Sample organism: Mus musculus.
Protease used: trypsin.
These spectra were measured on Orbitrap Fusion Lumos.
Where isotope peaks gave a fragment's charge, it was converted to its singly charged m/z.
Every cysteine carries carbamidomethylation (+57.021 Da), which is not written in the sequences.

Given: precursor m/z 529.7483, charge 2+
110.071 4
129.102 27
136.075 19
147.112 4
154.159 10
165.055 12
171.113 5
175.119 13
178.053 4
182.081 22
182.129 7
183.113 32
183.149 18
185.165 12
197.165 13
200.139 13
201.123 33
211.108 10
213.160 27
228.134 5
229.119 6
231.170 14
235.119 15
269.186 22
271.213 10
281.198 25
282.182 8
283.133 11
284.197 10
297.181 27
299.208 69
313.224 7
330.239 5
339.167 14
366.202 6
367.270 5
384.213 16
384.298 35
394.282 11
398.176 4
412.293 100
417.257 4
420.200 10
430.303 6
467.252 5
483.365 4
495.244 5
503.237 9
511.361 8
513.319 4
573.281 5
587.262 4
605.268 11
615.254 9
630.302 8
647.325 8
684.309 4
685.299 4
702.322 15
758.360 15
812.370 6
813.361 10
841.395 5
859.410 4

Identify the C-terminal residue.
Y, tyrosine.

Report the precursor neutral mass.
With 1.00728 as the proton mass, (m/z − 1.00728) × 2 = 1057.482 Da.

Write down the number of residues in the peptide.
Its length is 9 residues.

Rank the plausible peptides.
EVQPHGQTY (near certain)

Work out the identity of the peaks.
110.071 → H immonium
136.075 → Y immonium
182.081 → y1
201.123 → a2
211.108 → b2-H2O
229.119 → b2
283.133 → y2
339.167 → b3-H2O
420.200 → QPHG internal
573.281 → b5-H2O
587.262 → y5-H2O
605.268 → y5
630.302 → b6-H2O
684.309 → y6-H2O
685.299 → y6-NH3
702.322 → y6
758.360 → b7-H2O
812.370 → y7-H2O
813.361 → y7-NH3
859.410 → b8-H2O

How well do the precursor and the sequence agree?
Theoretical m/z 529.7487; mass error -0.8 ppm.

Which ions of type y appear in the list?
y1, y2, y5 and y6.

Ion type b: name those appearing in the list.
b2.

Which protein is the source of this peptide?
MCG1035416 (mCG_1035416, A0ABJ3HKR0), residues 165 to 173.